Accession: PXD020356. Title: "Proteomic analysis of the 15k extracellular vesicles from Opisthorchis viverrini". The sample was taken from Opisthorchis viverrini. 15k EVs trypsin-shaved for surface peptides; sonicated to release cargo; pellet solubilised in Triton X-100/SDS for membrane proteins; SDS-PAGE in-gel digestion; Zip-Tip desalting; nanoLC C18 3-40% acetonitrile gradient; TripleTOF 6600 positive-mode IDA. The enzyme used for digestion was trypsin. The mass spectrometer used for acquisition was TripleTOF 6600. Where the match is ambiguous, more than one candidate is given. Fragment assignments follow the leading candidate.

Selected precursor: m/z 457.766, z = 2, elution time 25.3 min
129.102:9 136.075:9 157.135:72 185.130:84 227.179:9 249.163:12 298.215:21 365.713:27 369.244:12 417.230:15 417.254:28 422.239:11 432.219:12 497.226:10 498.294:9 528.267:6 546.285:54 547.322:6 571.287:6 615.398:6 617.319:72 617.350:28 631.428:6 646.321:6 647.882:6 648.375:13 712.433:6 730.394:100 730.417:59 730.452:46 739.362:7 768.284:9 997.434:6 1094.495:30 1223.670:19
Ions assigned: 417.254: y3 +LER, 546.285: y4 +E, 617.319: y5 +A, 730.417: y6 +L, 365.713: y6^2, 185.130: b2 +AL, 298.215: b3 +L, 369.244: b4 +A, 498.294: b5 +E, 157.135: a2, 227.179: internal LL
Suggested sequence: ALLAELER (90%)
PTMs: none; Theoretical neutral mass: 913.5233 Da; Cleavages seen: 4 of 7